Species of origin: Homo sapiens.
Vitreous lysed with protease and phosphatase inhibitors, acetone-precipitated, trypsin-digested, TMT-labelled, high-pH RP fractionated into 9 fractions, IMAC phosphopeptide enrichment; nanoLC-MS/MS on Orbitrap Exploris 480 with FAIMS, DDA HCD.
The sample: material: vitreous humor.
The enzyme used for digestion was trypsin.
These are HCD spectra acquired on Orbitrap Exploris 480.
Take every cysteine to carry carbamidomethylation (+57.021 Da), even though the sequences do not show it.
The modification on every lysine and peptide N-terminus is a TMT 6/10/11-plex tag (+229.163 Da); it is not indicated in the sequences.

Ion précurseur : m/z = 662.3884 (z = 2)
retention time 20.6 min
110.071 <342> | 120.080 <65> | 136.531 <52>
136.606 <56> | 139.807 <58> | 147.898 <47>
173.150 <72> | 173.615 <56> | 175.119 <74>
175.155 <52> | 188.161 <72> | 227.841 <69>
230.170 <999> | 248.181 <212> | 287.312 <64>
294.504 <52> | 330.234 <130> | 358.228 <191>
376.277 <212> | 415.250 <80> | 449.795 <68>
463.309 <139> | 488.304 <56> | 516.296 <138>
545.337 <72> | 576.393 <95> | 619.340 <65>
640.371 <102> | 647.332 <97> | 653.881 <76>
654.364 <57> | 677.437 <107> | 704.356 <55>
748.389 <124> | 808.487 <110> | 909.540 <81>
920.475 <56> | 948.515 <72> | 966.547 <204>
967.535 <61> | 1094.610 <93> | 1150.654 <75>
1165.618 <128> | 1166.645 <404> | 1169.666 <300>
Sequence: QGTMTLSK
Confidence: confident
Chemical formula: C51[13C]8H104N12[15N]2O17S
Mass error: -0.8 ppm
Protein's organism: Homo sapiens
Observed mass: 1322.762 Da
Peptide ends: one end was not made by the enzyme
Interpreted peaks:
230.17,tag ion
330.23,a1
358.23,b1
376.28,y1
415.25,b2
463.31,y2
488.30,a3
516.30,b3
576.39,y3
619.34,a4
647.33,b4
653.88,precursor-NH3++
677.44,y4
748.39,b5
808.49,y5
909.54,y6
948.52,b7
966.55,y7